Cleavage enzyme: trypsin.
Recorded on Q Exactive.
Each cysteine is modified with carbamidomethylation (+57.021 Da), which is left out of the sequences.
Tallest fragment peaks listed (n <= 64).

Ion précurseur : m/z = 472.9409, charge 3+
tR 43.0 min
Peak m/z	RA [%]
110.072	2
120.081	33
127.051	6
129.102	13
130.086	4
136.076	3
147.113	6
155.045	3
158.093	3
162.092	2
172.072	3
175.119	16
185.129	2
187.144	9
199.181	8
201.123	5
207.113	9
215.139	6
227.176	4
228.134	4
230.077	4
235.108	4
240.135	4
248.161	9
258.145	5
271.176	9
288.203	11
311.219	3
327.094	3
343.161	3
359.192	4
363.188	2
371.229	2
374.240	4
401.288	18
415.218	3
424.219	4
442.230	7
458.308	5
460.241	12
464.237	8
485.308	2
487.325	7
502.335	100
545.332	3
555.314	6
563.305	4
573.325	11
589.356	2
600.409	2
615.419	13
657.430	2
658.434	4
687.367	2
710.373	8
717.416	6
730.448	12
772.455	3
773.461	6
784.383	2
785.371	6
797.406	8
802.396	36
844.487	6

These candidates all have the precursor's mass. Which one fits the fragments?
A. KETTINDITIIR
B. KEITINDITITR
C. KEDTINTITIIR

Answer: A (KETTINDITIIR). Looking at matched b and y ions, we get 13 for A, 3 for B and 7 for C.

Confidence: confident
Peak labels:
* 502.335 = y4
* 802.396 = b7
* 401.288 = y3
* 175.119 = y1
* 615.419 = y5
* 730.448 = y6
* 460.241 = b4
* 288.203 = y2
* 573.325 = b5
* 271.176 = y2-NH3
* 187.144 = internal TI-CO
* 199.181 = internal II-CO
* 442.230 = b4-H2O
* 215.139 = internal TI
* 785.371 = b7-NH3
* 844.487 = y7
* 555.314 = b5-H2O
* 258.145 = b2
* 230.077 = internal ND
* 359.192 = b3
* 227.176 = internal II
* 240.135 = b2-H2O
* 228.134 = internal IN
* 343.161 = internal IND
* 545.332 = a5
* 158.093 = y1-NH3
* 687.367 = b6
* 784.383 = b7-H2O
* 485.308 = y4-NH3
Apparently also in the isolation window: FSFVTDTK [z=2] - y1 147.113, b2 235.108, y2 248.161, y3 363.188, y4 464.237, y5 563.305, y6 710.373, y7 797.406